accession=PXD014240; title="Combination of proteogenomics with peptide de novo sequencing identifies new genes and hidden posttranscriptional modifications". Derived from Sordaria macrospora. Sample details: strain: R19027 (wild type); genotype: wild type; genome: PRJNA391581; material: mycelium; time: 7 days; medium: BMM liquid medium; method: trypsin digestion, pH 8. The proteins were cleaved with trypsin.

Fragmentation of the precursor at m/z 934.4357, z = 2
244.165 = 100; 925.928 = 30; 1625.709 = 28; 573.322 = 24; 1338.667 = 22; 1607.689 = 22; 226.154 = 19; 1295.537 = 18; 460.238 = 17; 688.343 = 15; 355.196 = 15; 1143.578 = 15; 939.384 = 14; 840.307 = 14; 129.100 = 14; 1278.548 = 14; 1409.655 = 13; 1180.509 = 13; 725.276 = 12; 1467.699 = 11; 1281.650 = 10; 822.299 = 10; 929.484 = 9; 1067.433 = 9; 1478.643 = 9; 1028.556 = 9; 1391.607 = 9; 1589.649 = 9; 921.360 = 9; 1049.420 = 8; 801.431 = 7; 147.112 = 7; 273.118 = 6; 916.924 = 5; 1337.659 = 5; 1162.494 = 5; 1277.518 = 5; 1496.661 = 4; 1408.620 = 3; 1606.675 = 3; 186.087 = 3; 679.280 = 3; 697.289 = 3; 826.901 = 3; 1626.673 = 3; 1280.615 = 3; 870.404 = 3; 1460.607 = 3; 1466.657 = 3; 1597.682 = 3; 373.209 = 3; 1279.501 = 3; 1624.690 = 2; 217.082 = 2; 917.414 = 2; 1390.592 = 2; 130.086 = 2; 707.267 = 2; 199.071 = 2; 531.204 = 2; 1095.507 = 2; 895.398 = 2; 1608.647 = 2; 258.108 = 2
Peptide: ESGQEGHDVQIDISEPK
Estimated probability: 99%
Modified residues: none
Precursor error: -1.4 ppm
Explained intensity: 79%
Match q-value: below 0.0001
Taxon: Sordaria macrospora
Residues the ladder does not order: E1-S2, G3-E5
Peak labels: 129.100 (y1-H2O); 130.086 (y1-NH3); 147.112 (y1); 186.087 (GQ internal); 199.071 (b2-H2O); 217.082 (b2); 226.154 (y2-H2O); 244.165 (y2); 258.108 (QE internal); 273.118 (SGQ internal); 355.196 (y3-H2O); 373.209 (y3); 460.238 (y4); 531.204 (b5); 573.322 (y5); 688.343 (y6); 697.289 (a7); 707.267 (b7-H2O); 725.276 (b7); 801.431 (y7); 822.299 (b8-H2O); 840.307 (b8); 921.360 (b9-H2O); 925.928 (prec-NH3^2); 929.484 (y8); 939.384 (b9); 1028.556 (y9); 1049.420 (b10-H2O); 1067.433 (b10); 1143.578 (y10); 1162.494 (b11-H2O); 1180.509 (b11); 1277.518 (b12-H2O); 1278.548 (b12-NH3); 1280.615 (y11); 1295.537 (b12); 1337.659 (y12); 1390.592 (b13-H2O); 1391.607 (b13-NH3); 1408.620 (b13); 1478.643 (b14-NH3); 1606.675 (b15-H2O); 1607.689 (b15-NH3); 1624.690 (b15)